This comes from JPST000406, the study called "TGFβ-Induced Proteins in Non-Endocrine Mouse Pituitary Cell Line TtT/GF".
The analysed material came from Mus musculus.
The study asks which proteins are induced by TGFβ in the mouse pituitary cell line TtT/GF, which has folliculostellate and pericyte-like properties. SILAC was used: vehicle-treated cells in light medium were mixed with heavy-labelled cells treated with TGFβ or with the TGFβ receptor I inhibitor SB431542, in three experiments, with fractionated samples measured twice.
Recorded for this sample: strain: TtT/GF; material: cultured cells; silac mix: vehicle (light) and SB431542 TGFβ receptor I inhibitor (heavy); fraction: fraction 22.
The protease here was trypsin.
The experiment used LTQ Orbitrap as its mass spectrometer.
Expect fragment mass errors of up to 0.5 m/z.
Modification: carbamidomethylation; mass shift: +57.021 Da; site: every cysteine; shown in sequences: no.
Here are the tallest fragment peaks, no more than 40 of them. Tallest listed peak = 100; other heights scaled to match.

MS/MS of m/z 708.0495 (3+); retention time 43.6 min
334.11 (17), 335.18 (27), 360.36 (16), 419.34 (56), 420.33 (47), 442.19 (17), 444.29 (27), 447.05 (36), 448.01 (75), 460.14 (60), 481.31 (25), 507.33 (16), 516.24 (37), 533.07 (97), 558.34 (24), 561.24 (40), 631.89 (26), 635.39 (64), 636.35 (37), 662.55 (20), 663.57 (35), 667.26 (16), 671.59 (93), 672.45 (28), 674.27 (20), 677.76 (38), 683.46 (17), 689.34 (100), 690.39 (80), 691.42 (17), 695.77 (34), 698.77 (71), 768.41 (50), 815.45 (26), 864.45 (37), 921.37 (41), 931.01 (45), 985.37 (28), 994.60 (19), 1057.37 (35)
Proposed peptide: VR(+6.02)PITNQIECHPYLNQK(+6.02) [99%]
Calculated mass: 2121.1192 Da | Precursor mass error: +3.5 ppm | Intensity explained: 24% | Bonds covered: 7 of 16 | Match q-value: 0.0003 | Precursor neutral mass: 2121.127 Da | Order not fixed by the main ion series: V1-R2, P3-Q7, I8-H11, Y13-L14
Annotation: 671.59 (y(5)), 768.41 (y(6)), 931.01 (y(15)^2), 921.37 (b(15)^2), 677.76 (b(11)^2), 864.45 (b(14)^2), 985.37 (b(16)^2), 672.45 (y(5) iso1), 815.45 (b(7))